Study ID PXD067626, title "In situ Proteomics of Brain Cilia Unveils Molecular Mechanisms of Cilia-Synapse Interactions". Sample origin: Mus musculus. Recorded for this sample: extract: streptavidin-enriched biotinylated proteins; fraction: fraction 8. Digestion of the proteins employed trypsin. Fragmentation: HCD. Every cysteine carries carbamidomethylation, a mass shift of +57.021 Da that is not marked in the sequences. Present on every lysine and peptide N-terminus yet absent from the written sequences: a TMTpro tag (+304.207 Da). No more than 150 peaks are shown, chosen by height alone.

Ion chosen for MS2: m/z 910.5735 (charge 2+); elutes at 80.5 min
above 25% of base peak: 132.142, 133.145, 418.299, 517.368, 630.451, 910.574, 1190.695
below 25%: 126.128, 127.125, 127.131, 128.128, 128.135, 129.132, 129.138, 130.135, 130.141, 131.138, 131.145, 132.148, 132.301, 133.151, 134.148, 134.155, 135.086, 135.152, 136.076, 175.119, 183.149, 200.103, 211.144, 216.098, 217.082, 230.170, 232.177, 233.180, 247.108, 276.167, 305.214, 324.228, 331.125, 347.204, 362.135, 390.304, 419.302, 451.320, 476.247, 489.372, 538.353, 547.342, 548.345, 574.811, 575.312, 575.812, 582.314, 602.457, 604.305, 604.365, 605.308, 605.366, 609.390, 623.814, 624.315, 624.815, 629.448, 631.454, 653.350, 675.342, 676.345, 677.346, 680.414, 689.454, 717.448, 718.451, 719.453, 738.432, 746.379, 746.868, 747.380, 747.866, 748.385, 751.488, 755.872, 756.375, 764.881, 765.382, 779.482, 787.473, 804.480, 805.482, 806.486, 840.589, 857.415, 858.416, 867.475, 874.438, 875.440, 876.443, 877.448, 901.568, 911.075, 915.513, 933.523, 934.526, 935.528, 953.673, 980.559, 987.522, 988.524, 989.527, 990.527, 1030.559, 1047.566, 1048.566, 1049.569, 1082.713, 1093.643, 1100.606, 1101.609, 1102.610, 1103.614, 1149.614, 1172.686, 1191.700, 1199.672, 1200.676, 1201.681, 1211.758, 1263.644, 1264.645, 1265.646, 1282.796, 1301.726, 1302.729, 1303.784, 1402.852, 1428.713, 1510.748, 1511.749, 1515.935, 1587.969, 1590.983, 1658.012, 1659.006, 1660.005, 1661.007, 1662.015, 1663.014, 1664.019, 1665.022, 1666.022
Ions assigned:
| m/z | ion |
|---|---|
| 451.320 | y1 |
| 538.353 | y2 |
| 609.390 | y3 |
| 738.432 | y4 |
| 867.475 | y5 |
| 980.559 | y6 |
| 1093.643 | y7 |
| 1190.695 | y8 |
| 1303.784 | y9 |
| 1402.852 | y10 |
| 418.299 | b1 |
| 517.368 | b2 |
| 630.451 | b3 |
| 840.589 | b5 |
| 953.673 | b6 |
| 1082.713 | b7 |
| 1211.758 | b8 |
| 1282.796 | b9 |
| 1172.686 | y8-18 |
| 390.304 | a1 |
| 489.372 | a2 |
| 602.457 | a3 |
| 901.568 | precursor-18^2 |
| 910.574 | precursor^2 |
| 183.149 | internal IP-28 |
| 211.144 | internal IP |
| 324.228 | internal IPL |
| 582.314 | internal PLIEE |
| 653.350 | internal PLIEEA |
| 305.214 | tag ion |
| 126.128 | reporter ion |
| 127.125 | reporter ion |
| 127.131 | reporter ion |
| 128.128 | reporter ion |
| 128.135 | reporter ion |
| 129.132 | reporter ion |
| 129.138 | reporter ion |
| 130.135 | reporter ion |
| 130.141 | reporter ion |
| 131.138 | reporter ion |
| 131.145 | reporter ion |
| 132.142 | reporter ion |
| 132.148 | reporter ion |
| 133.145 | reporter ion |
| 133.151 | reporter ion |
| 134.148 | reporter ion |
| 134.155 | reporter ion |
| 135.152 | reporter ion |
| 419.302 | b1 13C |
| 631.454 | b3 13C |
| 911.075 | precursor^2 13C |
| 1191.700 | y8 13C |
ID: IVIPLIEEASK - near certain
Modifications: only the fixed ones
Calculated monoisotopic mass: 1819.1316 Da
Cleavages seen: 10 of 10
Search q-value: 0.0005
Protein's organism: Mus musculus
Neutral mass: 1819.132 Da
Order not shown by the fragments: none